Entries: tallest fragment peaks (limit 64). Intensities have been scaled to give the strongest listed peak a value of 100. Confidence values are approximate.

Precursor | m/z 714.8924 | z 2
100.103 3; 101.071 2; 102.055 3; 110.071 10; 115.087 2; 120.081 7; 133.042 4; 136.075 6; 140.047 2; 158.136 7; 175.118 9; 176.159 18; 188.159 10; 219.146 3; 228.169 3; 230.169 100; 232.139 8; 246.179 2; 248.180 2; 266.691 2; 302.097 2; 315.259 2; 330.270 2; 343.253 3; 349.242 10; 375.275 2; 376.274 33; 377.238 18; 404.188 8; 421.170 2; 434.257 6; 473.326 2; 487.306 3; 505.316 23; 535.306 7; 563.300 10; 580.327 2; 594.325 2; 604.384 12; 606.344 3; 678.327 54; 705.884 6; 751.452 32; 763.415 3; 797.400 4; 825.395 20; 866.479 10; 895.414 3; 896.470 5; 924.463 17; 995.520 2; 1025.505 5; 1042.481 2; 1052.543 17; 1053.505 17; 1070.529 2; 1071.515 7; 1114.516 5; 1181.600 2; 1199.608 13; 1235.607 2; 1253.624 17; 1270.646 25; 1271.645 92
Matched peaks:
| m/z | ion |
|---|---|
| 376.27 | y1 +K[+229.1629] |
| 505.32 | y2 +E |
| 604.38 | y3 +V |
| 751.45 | y4 +F |
| 866.48 | y5 +D |
| 995.52 | y6 +E |
| 1052.54 | y7 +G |
| 377.24 | b1 +[+229.1629]-F |
| 434.26 | b2 +G |
| 563.30 | b3 +E |
| 678.33 | b4 +D |
| 825.40 | b5 +F |
| 924.46 | b6 +V |
| 1053.51 | b7 +E |
| 487.31 | y2-18 |
| 349.24 | a1 |
| 535.31 | a3 |
| 797.40 | a5 |
| 896.47 | a6 |
| 1025.51 | a7 |
| 705.88 | precursor-18^2+ |
| 302.10 | int GED |
| 102.06 | immonium E |
| 120.08 | immonium F |
| 230.17 | whole tag |
Rank 1: [+229.1629]-FGEDFVEK[+229.1629]
Confidence: near certain, 99%
Mods: a TMT 6/10/11-plex tag on the N-terminus and a TMT 6/10/11-plex tag on K8
Molecular formula: C61[13C]8H103N11[15N]2O19
Share of listed intensity explained: 59%
Measured neutral mass: 1427.770 Da
Residues whose order the peaks leave open: none

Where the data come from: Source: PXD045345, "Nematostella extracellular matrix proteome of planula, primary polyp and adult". This sample is of Nematostella vectensis origin. Sample details: material: decellularized mesoglea (extracellular matrix). The digest was prepared with trypsin. These spectra were measured on Q Exactive.